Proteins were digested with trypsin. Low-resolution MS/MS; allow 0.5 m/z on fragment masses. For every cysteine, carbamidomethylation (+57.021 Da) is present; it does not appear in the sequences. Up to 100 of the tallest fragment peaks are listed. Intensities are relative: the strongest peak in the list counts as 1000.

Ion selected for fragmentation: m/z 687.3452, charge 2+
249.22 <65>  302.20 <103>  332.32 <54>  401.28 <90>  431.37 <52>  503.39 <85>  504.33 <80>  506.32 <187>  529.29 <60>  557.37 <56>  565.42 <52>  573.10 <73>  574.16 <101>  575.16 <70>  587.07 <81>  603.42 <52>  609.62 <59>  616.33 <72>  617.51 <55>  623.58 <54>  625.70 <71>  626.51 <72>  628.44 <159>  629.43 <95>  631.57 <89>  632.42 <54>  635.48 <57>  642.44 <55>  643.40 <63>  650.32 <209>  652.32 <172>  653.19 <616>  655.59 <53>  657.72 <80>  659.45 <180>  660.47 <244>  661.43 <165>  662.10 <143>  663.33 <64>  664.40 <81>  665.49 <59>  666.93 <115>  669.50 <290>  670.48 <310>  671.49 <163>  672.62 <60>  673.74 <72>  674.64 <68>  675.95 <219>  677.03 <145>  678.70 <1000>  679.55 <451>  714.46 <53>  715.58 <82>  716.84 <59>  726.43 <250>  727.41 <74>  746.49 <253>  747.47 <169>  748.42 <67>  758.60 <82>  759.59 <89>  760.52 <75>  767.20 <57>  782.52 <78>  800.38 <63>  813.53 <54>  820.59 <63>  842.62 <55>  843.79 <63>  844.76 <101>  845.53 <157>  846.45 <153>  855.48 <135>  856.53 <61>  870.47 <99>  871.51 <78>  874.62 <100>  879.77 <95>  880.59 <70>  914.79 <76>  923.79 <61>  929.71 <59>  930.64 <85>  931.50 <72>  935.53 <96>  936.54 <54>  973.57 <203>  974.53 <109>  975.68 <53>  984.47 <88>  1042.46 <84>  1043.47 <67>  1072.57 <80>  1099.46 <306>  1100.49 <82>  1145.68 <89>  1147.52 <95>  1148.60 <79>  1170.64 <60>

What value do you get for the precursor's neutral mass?
First m/z − 1.00728, then × 2: 1372.676 Da.

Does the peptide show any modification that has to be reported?
None.

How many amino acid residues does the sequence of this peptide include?
Residues: 13.

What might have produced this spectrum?
- DGEVQVSDLVQGK, 90%

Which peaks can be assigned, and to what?
302.20 -> b3+ | 332.32 -> y3+ | 401.28 -> b4+ | 431.37 -> y4+ | 529.29 -> b5+ | 628.44 -> b6+ | 642.44 -> y6-NH3+ | 659.45 -> y6+ | 678.70 -> prec-H2O++ | 746.49 -> y7+ | 845.53 -> y8+ | 973.57 -> y9+ | 974.53 -> y9+ isotope | 1042.46 -> b10+ | 1043.47 -> b10+ isotope | 1072.57 -> y10+ | 1170.64 -> b11+

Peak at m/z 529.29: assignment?
The signal at m/z 529.29 is annotated b5+: the first 5 residues (DGEVQ), charge 1+.

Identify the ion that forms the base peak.
Peak m/z 678.70 -> prec-H2O++: the whole peptide after loss of water.